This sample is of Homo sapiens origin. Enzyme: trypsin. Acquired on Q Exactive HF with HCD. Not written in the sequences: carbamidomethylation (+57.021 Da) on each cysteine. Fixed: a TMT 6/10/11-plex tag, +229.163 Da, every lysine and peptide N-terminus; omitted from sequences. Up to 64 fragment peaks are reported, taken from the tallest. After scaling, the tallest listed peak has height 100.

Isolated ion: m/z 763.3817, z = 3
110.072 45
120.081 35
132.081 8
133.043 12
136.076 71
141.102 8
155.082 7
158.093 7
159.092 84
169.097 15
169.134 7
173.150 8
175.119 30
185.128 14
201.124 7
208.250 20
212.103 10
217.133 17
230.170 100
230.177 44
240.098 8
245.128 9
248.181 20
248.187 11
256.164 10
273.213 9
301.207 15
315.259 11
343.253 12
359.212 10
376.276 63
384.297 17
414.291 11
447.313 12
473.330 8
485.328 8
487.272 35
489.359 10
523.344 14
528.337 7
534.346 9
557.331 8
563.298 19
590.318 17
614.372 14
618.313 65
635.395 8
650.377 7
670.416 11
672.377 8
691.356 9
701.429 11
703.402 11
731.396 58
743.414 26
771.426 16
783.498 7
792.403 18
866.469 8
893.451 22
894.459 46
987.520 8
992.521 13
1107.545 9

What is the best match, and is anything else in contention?
EQMIYWTDVTTQGSMIR (almost certain)

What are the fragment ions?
{"230.170": "whole tag", "159.092": "W immonium", "136.076": "Y immonium", "618.313": "b3+", "731.396": "b4+", "894.459": "b5+", "487.272": "b2+", "175.119": "y1+", "893.451": "y8+", "563.298": "y5+", "792.403": "y7+", "590.318": "a3+", "992.521": "y9+", "703.402": "a4+", "359.212": "b1+", "691.356": "y6+", "1107.545": "y10+", "245.128": "y4-NH3++", "866.469": "a5+", "158.093": "y1-NH3+", "201.124": "int VT"}

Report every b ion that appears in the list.
b1, b2, b3, b4 and b5.

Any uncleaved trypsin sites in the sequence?
Missed cleavages: none.